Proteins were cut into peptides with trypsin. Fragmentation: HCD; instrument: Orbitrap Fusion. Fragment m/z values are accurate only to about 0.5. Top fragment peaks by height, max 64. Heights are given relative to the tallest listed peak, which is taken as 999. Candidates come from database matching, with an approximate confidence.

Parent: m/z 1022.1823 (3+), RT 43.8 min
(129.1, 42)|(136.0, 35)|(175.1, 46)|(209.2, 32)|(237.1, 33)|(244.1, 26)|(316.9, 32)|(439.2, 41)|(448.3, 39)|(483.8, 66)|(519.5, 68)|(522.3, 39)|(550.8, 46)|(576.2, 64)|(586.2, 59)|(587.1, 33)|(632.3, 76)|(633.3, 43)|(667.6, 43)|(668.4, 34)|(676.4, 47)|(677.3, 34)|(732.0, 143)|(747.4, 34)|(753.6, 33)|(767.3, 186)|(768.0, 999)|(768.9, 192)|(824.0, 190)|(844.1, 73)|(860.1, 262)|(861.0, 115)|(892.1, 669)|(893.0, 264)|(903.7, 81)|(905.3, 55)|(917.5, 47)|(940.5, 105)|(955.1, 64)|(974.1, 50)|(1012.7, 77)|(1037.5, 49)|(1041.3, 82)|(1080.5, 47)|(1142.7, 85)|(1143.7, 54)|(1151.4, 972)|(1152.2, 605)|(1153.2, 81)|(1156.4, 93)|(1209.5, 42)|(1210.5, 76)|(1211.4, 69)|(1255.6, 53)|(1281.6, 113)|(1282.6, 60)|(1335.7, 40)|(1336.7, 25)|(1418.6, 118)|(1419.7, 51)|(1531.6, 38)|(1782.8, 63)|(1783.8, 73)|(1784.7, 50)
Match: HRIVGIHTEGAYQAIYVDTPGLHMEEK
Match confidence: probable
Modifications: none | Chemical formula: C136H210N38O41S | Explained intensity: 20% | Cleavages seen: 11 of 26
Ion assignments:
- b15++, 824.0
- b14++, 767.3
- b13++, 732.0
- y12, 1418.6
- y8, 940.5
- y10, 1156.4
- y9, 1041.3
- b18++, 1012.7
- b17++, 955.1
- b11++, 586.2
- b16++, 905.3
- y11, 1255.6
- y12 13C, 1419.7
- b6, 676.4
- b10++, 550.8
- y1-H2O, 129.1
- b9++, 522.3
- y13, 1531.6
- Y immonium, 136.0